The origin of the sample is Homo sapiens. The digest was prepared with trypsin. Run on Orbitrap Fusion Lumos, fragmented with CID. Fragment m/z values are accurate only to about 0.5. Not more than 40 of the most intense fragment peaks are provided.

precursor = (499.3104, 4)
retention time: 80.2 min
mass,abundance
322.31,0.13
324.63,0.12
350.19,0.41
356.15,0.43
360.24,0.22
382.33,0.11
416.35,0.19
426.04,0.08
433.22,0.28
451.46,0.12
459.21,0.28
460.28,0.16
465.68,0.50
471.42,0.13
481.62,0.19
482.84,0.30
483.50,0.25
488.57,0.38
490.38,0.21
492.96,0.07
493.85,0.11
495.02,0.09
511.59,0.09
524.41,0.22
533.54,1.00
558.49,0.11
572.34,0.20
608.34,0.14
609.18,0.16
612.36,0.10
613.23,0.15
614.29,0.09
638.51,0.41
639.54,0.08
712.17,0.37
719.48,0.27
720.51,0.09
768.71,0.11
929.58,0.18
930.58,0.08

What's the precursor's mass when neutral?
Subtract 1.00728 from the m/z and multiply the result by 4: 1993.212 Da.

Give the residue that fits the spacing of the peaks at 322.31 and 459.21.
They sit 136.90 apart, and that matches histidine (H) (residue mass 137.06).

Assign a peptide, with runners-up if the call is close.
(+304.21)-K(+304.21)QVTPLFIHFR
Chance of being right: 99%
Could also be: none

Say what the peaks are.
* 322.31 = y2+
* 360.24 = y5++
* 459.21 = y3+
* 465.68 = y7++
* 482.84 = b3++
* 533.54 = b4++
* 572.34 = y4+
* 638.51 = b6++
* 712.17 = b7++
* 719.48 = y5+
* 720.51 = y5+ iso1
* 768.71 = b8++
* 929.58 = y7+
* 930.58 = y7+ iso1

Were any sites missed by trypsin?
Missed cleavages: 1; C-terminal to K1.

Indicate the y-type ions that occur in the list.
y2, y3, y4, y5 and y7.

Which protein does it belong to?
Aminopeptidase N (ANPEP, P15144), residues 724 to 734.

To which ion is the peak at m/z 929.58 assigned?
The annotation at m/z 929.58 is y7+, which stands for the last 7 residues (PLFIHFR), charge 1+.